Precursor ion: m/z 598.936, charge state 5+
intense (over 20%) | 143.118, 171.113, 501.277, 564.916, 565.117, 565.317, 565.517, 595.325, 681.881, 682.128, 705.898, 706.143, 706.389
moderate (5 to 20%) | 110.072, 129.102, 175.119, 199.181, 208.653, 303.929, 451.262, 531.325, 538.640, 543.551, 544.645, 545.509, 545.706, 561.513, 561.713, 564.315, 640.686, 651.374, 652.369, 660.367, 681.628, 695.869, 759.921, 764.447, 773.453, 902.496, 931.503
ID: GLPPTLLELHLDFNKISTVELEDLKR
Reliability: probable, 90%
Runners-up: none
PTMs: none; Calculated mass: 2989.6488 Da; Share of listed intensity explained: 60%; Bonds covered: 10 of 25; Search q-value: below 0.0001; Residues whose order the peaks leave open: G1-L2, P4-H10, L11-I16, S17-V19, L24-K25
Interpreted peaks: [(110.072, "imm. H"), (143.118, "a2"), (171.113, "b2"), (175.119, "y1"), (208.653, "y3²⁺"), (531.325, "y4"), (545.509, "y23⁵⁺"), (545.706, "y23⁵⁺ 13C"), (564.916, "y24⁵⁺"), (565.117, "y24⁵⁺ 13C"), (565.317, "y24⁵⁺ 13C2"), (565.517, "y24⁵⁺ 13C3"), (595.325, "y10²⁺"), (640.686, "y16³⁺"), (651.374, "PPTLLE internal"), (660.367, "y5"), (773.453, "y6"), (902.496, "y7")]

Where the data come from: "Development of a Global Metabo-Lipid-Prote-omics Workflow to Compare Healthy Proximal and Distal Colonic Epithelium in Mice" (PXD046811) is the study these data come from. Biological source: Mus musculus. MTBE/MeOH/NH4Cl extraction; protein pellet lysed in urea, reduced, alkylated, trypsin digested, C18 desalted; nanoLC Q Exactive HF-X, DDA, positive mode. Sample conditions: genotype: wild type; health: healthy. Proteolysis: trypsin. Spectra were acquired by HCD fragmentation; the instrument was Q Exactive HF-X.